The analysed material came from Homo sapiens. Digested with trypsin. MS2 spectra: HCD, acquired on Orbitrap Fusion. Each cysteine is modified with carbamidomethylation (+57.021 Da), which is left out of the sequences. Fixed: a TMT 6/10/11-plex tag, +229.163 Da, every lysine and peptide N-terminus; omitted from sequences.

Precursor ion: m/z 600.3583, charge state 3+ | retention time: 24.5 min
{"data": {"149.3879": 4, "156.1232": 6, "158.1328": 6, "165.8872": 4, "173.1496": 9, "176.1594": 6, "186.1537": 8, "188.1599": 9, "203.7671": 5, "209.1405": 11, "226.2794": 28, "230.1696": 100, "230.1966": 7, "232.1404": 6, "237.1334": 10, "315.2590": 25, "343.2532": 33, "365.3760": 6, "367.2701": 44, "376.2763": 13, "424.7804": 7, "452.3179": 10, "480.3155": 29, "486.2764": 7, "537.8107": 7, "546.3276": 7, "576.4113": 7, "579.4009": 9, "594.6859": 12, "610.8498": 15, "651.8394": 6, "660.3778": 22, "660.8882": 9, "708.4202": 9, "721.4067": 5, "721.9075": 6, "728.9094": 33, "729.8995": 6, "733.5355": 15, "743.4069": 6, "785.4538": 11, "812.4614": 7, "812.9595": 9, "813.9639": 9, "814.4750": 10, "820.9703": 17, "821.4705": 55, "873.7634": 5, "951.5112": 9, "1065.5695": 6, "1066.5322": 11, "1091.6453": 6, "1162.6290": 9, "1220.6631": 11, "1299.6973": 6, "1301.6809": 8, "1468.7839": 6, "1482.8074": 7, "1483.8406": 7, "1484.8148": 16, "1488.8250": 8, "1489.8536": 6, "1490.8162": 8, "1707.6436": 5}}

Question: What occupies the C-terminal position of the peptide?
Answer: Lysine, symbol K.

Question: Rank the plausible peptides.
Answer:
1. LHVENEDKK	99%

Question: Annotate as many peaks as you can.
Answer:
- y1, 376.2763
- y2, 733.5355
- y2^2+, 367.2701
- y3^2+, 424.7804
- y5, 1091.6453
- y5^2+, 546.3276
- y6^2+, 610.8498
- y7^2+, 660.3778
- y8^2+, 728.9094
- y8^3+, 486.2764
- b1, 343.2532
- b2, 480.3155
- b4, 708.4202
- b6, 951.5112
- b7, 1066.5322
- y5-NH3^2+, 537.8107
- a1, 315.2590
- a2, 452.3179
- parent-NH3^3+, 594.6859
- whole tag, 230.1696